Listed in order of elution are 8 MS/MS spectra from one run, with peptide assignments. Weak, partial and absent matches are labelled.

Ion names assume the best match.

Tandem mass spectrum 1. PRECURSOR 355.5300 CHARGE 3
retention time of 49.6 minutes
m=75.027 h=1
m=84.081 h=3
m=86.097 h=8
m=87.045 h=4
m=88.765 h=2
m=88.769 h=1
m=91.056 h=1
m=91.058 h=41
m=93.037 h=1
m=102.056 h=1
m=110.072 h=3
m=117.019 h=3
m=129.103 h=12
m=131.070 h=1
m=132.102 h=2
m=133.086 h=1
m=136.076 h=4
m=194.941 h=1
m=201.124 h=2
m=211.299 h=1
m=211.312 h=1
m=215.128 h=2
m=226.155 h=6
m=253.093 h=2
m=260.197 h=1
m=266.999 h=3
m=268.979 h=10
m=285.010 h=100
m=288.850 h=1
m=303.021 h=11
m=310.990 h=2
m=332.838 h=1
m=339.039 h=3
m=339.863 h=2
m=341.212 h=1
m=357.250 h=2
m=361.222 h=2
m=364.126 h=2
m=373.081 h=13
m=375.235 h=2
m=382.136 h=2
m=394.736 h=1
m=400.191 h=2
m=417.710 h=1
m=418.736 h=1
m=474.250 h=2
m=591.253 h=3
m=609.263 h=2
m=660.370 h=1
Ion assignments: y1 at 132.102 | y2 at 260.197 | y3 at 357.250 | y6++ at 361.222 | y7++ at 418.736 | y8-H2O++ at 474.250 | a2 at 201.124 | immonium K-NH3 at 84.081 | immonium L/I at 86.097 | immonium E at 102.056 | immonium H at 110.072
Possible peptides:
1) VEDHINPKL - 0.90
Formula: C47H77N13O15; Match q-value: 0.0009; Protein: Protein O-mannosyl-transferase 2 (POMT2, Q9UKY4)

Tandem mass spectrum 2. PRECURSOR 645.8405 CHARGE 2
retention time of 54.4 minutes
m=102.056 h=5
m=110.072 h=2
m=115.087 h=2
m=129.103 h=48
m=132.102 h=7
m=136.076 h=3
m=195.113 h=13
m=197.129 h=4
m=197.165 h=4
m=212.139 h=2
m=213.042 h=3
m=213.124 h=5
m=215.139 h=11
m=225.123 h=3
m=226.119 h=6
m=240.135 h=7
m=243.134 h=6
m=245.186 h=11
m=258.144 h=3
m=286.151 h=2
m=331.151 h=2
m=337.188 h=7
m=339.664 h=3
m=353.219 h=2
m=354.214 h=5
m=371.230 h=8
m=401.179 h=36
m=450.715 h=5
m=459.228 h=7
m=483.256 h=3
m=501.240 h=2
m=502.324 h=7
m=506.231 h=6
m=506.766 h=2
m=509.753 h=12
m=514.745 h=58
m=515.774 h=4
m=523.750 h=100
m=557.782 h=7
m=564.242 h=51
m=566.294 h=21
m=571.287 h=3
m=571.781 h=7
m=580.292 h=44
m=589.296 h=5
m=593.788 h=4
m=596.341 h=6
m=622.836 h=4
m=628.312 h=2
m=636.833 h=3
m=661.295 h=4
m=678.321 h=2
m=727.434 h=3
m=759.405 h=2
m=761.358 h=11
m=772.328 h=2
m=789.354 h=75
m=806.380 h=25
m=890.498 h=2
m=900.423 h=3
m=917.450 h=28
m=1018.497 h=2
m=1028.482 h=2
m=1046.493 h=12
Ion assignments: y1 at 132.102 | y2 at 245.186 | y4 at 502.324 | y6 at 727.434 | y7 at 890.498 | b2 at 286.151 | b3 at 401.179 | b4 at 564.242 | b5 at 661.295 | b5++ at 331.151 | b6 at 789.354 | b7 at 917.450 | b7++ at 459.228 | b8 at 1046.493 | b8++ at 523.750 | b9++ at 580.292 | b6-NH3 at 772.328 | b7-NH3 at 900.423 | b7-NH3++ at 450.715 | b8-H2O at 1028.482 | b8-H2O++ at 514.745 | b9-H2O++ at 571.287 | b9-NH3++ at 571.781 | a6 at 761.358 | a8 at 1018.497 | parent-H2O++ at 636.833 | int. EI-CO at 215.139 | int. EI-H2O at 225.123 | int. PQ at 226.119 | int. KE-H2O at 240.135 | int. EI at 243.134 | int. KE at 258.144 | int. KEI-H2O at 353.219 | int. PQK at 354.214 | int. KEI at 371.230 | int. PQKE at 483.256 | int. PQKEI at 596.341 | immonium E at 102.056 | immonium Y at 136.076
Possible peptides:
1) REDYPQKEIL - 0.99
Formula: C57H91N15O19; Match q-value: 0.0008; Protein: Beta-citrylglutamate synthase B (RIMKLB, Q9ULI2)

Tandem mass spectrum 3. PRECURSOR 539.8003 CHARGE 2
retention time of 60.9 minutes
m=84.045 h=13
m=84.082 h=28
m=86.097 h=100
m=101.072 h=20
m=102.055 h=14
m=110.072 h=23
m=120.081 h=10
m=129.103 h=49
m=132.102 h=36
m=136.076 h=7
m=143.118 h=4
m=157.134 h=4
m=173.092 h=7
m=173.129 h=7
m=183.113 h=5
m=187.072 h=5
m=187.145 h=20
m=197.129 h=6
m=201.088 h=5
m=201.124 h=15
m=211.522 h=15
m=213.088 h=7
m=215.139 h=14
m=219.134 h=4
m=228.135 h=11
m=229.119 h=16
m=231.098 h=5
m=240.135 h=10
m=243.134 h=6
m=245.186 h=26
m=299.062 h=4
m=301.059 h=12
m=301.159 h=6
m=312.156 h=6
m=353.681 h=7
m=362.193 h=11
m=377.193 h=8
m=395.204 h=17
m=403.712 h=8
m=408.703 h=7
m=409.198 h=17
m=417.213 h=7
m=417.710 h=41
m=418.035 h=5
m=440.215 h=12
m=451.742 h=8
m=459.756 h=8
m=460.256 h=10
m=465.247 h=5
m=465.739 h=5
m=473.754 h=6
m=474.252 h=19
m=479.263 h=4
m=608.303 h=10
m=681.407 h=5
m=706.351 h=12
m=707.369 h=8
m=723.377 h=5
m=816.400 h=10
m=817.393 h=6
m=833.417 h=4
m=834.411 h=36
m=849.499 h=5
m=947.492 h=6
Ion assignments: y1 at 132.102 | y2 at 245.186 | b3 at 395.204 | b6 at 706.351 | b6++ at 353.681 | b7 at 834.411 | b7++ at 417.710 | b8 at 947.492 | b8++ at 474.252 | b2-H2O at 240.135 | b3-H2O at 377.193 | b7-H2O at 816.400 | b7-NH3 at 817.393 | b7-H2O++ at 408.703 | b7-NH3++ at 409.198 | b8-H2O++ at 465.247 | b8-NH3++ at 465.739 | int. PD at 213.088 | int. VQ at 228.135 | int. PDV at 312.156 | int. PDVQ at 440.215 | immonium E-H2O at 84.045 | immonium K-NH3 at 84.082 | immonium L/I at 86.097 | immonium Q at 101.072 | immonium E at 102.055 | immonium H at 110.072
Possible peptides:
1) KEHPDVQLL - 0.95
Formula: C48H79N13O15; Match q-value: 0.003; Protein: Neuroepithelial cell-transforming gene 1 protein (NET1, Q7Z628)

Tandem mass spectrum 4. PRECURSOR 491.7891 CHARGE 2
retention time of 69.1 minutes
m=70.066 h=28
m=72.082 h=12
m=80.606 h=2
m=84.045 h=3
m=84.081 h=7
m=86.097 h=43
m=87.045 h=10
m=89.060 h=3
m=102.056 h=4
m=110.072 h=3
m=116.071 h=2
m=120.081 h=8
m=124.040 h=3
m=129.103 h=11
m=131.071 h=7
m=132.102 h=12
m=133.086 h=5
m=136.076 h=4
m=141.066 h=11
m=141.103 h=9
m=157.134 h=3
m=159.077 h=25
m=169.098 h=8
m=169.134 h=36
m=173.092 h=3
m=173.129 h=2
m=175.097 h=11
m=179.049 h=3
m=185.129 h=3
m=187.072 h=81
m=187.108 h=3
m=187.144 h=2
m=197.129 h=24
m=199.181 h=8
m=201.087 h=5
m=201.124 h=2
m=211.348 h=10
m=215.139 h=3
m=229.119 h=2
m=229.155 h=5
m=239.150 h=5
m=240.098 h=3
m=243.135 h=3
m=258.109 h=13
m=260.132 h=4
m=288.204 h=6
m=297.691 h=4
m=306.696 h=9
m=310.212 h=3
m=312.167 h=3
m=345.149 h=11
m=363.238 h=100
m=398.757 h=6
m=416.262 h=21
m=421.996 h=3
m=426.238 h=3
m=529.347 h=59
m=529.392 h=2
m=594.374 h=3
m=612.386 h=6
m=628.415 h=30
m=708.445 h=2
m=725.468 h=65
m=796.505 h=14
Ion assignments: y1 at 132.102 | y2 at 288.204 | y3 at 416.262 | y4 at 529.347 | y5 at 628.415 | y6 at 725.468 | y6++ at 363.238 | y7 at 796.505 | y7++ at 398.757 | b2 at 187.072 | b3 at 258.109 | b8++ at 426.238 | y6-NH3 at 708.445 | b3-H2O at 240.098 | a2 at 159.077 | int. AP-CO at 141.103 | int. AP at 169.098 | int. PV-CO at 169.134 | int. EA-CO at 173.092 | int. PV at 197.129 | int. EA at 201.087 | int. PVI at 310.212 | int. PVIQR at 594.374 | immonium P at 70.066 | immonium V at 72.082 | immonium E-H2O at 84.045 | immonium L/I at 86.097 | immonium E at 102.056
Possible peptides:
1) GEAPVIQRL - 0.99
Formula: C43H75N13O13; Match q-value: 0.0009; Protein: Golgi-specific brefeldin A-resistance guanine nucleotide exchange factor 1 (GBF1, Q92538)

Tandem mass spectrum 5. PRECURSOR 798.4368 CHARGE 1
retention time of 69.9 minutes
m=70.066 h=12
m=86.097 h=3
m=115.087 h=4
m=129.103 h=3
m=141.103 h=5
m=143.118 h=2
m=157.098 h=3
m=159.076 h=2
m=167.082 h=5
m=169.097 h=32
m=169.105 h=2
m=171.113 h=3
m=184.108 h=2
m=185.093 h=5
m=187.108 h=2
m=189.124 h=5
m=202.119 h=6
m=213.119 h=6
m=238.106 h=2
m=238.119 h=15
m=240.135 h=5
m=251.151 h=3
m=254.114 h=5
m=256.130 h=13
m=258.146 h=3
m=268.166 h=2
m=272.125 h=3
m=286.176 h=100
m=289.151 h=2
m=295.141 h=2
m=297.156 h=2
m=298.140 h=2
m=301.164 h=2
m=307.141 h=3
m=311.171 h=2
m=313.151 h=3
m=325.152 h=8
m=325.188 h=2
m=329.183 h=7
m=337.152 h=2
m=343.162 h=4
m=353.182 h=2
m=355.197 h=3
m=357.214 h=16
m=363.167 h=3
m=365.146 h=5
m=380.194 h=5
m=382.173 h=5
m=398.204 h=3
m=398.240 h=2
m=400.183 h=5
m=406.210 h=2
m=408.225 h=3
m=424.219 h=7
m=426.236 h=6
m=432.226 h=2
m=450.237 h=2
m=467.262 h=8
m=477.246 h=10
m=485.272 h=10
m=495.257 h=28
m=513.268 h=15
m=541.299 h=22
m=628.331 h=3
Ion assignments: y2 at 189.124 | y3 at 286.176 | y6 at 541.299 | b2 at 159.076 | b3 at 258.146 | b4 at 329.183 | b5 at 426.236 | b6 at 513.268 | y2-H2O at 171.113 | y3-H2O at 268.166 | y4-H2O at 355.197 | b4-H2O at 311.171 | b5-H2O at 408.225 | b6-H2O at 495.257 | a5 at 398.240 | a6 at 485.272 | int. AP-CO at 141.103 | int. PS-CO at 157.098 | int. PS-H2O at 167.082 | int. AP at 169.097 | int. PS at 185.093 | int. SV at 187.108 | int. APS-H2O at 238.119 | int. APS at 256.130 | int. APSP at 353.182 | immonium P at 70.066
Possible peptides:
1) ASVAPSPAV - 0.70
2) GLSPSAPAV - 0.20

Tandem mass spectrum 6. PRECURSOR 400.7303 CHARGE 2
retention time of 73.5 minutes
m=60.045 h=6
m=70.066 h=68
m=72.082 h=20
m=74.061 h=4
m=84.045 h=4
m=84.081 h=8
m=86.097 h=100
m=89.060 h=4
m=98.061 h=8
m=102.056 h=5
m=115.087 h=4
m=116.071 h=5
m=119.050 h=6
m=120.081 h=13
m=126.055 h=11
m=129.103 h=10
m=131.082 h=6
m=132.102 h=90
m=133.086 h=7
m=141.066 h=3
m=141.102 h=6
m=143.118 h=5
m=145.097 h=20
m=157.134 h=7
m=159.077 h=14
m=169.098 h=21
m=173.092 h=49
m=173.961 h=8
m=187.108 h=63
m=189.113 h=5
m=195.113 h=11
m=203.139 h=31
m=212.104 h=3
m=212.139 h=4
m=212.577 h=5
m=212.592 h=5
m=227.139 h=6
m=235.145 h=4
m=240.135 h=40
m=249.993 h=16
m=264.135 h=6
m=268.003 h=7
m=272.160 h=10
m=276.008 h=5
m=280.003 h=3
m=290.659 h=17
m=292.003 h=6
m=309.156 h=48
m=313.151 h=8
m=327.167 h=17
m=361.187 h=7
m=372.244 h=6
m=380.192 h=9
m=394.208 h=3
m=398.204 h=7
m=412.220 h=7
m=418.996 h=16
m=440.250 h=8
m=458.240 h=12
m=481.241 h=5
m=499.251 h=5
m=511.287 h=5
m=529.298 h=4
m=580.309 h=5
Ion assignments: y1 at 132.102 | y2 at 203.139 | y6 at 529.298 | b2 at 173.092 | b3 at 272.160 | b5 at 440.250 | b6 at 511.287 | b7-H2O at 580.309 | a1 at 74.061 | a2 at 145.097 | int. AS-CO at 131.082 | int. AS-H2O at 141.066 | int. PA-CO at 141.102 | int. AS at 159.077 | int. PA at 169.098 | int. PAA at 240.135 | int. PAAS at 327.167 | int. PAASA at 398.204 | immonium S at 60.045 | immonium P at 70.066 | immonium V at 72.082 | immonium L/I at 86.097
Possible peptides:
1) TAVPAASAL - 0.90
Formula: C35H61N9O12; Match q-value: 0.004; Protein: Armadillo-like helical domain-containing protein 4 (ARMH4, Q86TY3)

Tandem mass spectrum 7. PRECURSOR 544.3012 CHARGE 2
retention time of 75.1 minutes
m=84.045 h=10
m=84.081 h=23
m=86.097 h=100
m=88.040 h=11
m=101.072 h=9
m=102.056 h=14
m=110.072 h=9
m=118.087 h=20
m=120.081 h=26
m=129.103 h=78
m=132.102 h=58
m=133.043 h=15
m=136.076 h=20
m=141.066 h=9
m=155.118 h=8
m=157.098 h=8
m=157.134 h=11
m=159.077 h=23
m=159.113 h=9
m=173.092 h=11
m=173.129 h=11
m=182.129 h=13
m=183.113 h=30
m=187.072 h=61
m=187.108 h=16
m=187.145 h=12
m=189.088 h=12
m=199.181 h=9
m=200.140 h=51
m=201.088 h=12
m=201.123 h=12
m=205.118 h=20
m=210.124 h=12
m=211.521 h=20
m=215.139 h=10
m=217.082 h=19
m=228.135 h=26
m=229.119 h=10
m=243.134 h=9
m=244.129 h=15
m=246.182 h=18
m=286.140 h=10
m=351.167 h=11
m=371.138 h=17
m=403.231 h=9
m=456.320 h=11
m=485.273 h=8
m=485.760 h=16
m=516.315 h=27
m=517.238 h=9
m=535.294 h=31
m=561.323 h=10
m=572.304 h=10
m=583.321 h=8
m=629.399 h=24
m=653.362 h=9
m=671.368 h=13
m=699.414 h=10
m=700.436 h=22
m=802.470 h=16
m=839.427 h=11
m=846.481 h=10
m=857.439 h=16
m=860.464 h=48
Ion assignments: y1 at 132.102 | y5 at 561.323 | y8 at 802.470 | b2 at 187.072 | b3 at 286.140 | b9 at 857.439 | b9-H2O at 839.427 | a2 at 159.077 | parent-H2O++ at 535.294 | int. VGA at 228.135 | immonium E-H2O at 84.045 | immonium K-NH3 at 84.081 | immonium L/I at 86.097 | immonium D at 88.040 | immonium E at 102.056
Possible peptides:
1) GEVGALDKSVL - 0.90
Formula: C47H82N12O17; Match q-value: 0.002; Protein: Cullin-7 (CUL7, Q14999)

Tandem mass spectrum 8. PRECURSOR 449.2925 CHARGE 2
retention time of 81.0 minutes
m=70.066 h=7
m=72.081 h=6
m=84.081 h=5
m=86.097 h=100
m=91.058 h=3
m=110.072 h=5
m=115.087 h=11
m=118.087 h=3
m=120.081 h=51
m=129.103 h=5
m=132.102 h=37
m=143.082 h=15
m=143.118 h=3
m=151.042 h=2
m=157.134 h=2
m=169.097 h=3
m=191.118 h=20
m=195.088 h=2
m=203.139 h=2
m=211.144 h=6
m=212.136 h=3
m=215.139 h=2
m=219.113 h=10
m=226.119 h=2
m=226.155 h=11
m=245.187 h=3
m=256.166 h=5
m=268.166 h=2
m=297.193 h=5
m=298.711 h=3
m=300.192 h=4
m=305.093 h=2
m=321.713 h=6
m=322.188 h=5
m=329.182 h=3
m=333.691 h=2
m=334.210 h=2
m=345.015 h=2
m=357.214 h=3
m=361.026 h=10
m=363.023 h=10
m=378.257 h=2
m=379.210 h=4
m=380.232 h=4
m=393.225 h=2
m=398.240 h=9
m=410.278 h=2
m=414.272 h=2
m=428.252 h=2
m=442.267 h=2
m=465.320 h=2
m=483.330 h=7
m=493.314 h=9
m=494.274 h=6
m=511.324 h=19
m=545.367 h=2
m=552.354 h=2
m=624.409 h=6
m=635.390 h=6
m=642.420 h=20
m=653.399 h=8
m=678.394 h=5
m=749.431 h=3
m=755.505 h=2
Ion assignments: y1 at 132.102 | y2 at 245.187 | y5 at 545.367 | y6 at 642.420 | y6++ at 321.713 | y7 at 755.505 | y7++ at 378.257 | b2 at 143.082 | b3 at 256.166 | b6 at 552.354 | b7 at 653.399 | y6-H2O at 624.409 | b6-NH3++ at 268.166 | b7-H2O at 635.390 | a2 at 115.087 | int. LP at 211.144 | int. TI at 215.139 | int. PK at 226.155 | int. PKA at 297.193 | int. PKAT at 398.240 | int. ALPK at 410.278 | int. KATI at 414.272 | int. PKATI at 511.324 | immonium P at 70.066 | immonium K-NH3 at 84.081 | immonium L/I at 86.097
Possible peptides:
1) AALPKATIL - 0.99
Formula: C42H76N10O11; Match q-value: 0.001; Protein: Leucine-rich repeat-containing protein 59 (LRRC59, Q96AG4)
Further peaks fit a co-eluting peptide: FAALHGPAL, 2+, precursor 448.75. Ions: y2 at 203.139 | b2 at 219.113 | y3 at 300.192 | y4 at 357.214 | y5 at 494.274 | y7 at 678.394 | y8 at 749.431

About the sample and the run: The sample analysed here came from Homo sapiens. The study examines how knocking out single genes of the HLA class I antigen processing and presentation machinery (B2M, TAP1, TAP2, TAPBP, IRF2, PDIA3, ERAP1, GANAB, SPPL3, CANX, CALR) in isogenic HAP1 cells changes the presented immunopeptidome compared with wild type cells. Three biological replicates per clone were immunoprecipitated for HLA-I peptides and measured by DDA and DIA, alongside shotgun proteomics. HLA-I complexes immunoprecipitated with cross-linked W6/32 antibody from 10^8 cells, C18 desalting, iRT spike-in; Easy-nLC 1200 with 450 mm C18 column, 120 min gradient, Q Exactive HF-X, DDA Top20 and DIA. Measurement was carried out with no protease digestion. Peptide fragmentation: HCD.